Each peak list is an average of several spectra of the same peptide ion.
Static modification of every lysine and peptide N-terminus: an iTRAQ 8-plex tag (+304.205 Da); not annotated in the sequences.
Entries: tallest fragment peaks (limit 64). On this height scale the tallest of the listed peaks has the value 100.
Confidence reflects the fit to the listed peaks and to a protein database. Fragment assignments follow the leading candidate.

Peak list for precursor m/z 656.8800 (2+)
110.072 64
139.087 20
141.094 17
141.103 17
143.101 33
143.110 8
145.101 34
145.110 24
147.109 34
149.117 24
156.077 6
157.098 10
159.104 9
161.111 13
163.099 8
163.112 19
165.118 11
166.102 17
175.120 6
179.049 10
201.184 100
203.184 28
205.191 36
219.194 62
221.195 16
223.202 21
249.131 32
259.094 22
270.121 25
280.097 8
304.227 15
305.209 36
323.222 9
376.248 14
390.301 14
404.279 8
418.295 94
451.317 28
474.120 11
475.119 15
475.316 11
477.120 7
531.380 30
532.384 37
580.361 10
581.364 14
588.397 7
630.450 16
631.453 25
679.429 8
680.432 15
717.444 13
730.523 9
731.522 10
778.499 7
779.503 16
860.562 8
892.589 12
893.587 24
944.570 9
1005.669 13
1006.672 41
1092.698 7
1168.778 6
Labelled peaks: [(270.121, "y2 +HN"), (249.131, "y5²⁺ +AGV"), (376.248, "b1 +A"), (475.316, "b2 +V"), (588.397, "b3 +L"), (717.444, "b4 +E"), (944.570, "b7 +VAG"), (110.072, "imm H"), (305.209, "cleaved tag")]
Peptide: AVLEVAGVHN (prob. 0.90)
Calculated monoisotopic mass: 1311.7454 Da
Matched intensity: 16%
Bonds covered: 7 of 9
Source protein: Small ribosomal subunit protein uS5 (rpsE, P0A7W1)
Species: Escherichia coli
Stretches of unproven order: A6-G7, H9-N10

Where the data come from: Taxonomy: Escherichia coli. Dissociation method: HCD.